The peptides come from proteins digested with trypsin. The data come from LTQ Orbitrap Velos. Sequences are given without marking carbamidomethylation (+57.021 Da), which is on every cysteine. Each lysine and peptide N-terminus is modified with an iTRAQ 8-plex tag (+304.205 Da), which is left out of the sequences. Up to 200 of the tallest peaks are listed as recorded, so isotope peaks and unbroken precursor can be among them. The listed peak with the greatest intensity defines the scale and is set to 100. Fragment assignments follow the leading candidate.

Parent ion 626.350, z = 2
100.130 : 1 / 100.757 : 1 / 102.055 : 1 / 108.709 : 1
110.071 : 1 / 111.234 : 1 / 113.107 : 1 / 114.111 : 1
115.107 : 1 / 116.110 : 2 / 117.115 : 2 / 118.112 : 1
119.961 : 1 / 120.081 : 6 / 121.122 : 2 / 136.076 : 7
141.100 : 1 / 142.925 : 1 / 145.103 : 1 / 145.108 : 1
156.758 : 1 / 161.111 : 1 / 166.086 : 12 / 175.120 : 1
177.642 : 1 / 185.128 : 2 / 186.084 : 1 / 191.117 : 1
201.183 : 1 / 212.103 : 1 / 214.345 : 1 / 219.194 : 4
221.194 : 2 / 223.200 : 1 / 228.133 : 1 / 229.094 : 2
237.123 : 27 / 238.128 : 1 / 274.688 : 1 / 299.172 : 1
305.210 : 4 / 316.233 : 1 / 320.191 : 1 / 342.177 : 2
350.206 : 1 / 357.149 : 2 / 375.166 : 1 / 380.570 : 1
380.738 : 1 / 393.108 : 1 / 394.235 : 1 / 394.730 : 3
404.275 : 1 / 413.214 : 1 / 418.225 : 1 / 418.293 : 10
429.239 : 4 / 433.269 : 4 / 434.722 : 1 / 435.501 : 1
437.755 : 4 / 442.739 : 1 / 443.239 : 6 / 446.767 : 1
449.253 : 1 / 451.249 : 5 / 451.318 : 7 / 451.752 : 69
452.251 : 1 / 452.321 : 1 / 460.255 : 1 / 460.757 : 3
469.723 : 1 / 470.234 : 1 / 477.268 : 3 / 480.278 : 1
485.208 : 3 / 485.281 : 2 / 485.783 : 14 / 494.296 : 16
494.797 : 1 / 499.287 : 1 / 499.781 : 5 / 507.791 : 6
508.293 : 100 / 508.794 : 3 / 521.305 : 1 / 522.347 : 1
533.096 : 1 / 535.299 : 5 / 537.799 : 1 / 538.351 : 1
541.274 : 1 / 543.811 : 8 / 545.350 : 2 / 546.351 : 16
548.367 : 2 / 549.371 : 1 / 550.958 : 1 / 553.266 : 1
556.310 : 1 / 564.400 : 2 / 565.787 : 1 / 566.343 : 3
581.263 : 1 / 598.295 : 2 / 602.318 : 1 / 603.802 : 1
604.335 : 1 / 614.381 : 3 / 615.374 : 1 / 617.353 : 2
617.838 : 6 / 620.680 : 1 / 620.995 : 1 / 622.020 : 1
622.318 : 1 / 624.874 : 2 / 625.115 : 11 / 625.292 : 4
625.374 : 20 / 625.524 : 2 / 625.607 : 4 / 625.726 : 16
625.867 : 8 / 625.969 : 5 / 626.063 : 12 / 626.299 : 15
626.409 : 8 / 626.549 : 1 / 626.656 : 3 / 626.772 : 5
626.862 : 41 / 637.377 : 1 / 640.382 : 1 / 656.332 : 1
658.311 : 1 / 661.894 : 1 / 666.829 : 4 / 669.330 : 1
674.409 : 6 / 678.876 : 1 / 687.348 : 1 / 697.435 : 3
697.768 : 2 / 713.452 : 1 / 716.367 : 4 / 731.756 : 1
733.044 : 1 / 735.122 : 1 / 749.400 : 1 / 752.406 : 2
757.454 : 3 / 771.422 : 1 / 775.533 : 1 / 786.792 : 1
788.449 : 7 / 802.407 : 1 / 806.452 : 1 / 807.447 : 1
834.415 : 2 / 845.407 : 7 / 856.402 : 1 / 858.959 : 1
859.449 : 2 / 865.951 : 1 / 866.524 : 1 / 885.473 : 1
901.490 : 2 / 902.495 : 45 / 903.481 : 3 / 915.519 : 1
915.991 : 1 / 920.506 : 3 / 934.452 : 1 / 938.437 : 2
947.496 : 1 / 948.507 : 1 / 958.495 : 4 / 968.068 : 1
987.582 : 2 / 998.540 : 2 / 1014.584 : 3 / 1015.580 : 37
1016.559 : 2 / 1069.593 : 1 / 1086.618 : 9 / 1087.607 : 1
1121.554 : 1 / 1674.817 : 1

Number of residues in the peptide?
8 residues.

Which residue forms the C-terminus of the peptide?
F, that is, phenylalanine.

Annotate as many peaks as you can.
- 166.086: y1 +F
- 237.123: y2 +A
- 350.206: y3 +I
- 834.415: y7
- 418.293: b1 +L
- 546.351: b2 +Q
- 674.409: b3 +Q
- 788.449: b4 +N
- 902.495: b5 +N
- 1015.580: b6 +I
- 1086.618: b7 +A
- 771.422: b4-NH3
- 885.473: b5-NH3
- 998.540: b6-NH3
- 1069.593: b7-NH3
- 987.582: a6
- 617.353: precursor-H2O^2
- 617.838: precursor-NH3^2
- 299.172: internal-NIA
- 342.177: internal-NNI
- 357.149: internal-QNN
- 413.214: internal-NNIA
- 470.234: internal-QNNI
- 485.208: internal-QQNN
- 305.210: tag ion
- 113.107: reporter
- 114.111: reporter
- 115.107: reporter
- 116.110: reporter
- 117.115: reporter
- 118.112: reporter
- 121.122: reporter
- 238.128: y2 M+1

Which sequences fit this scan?
LQQNNIAF (99%)

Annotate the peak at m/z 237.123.
mz=237.123; ion=y2; description=the last 2 residues (AF), charge 1+

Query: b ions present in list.
b1, b2, b3, b4, b5, b6 and b7.

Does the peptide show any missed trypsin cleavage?
The peptide contains none.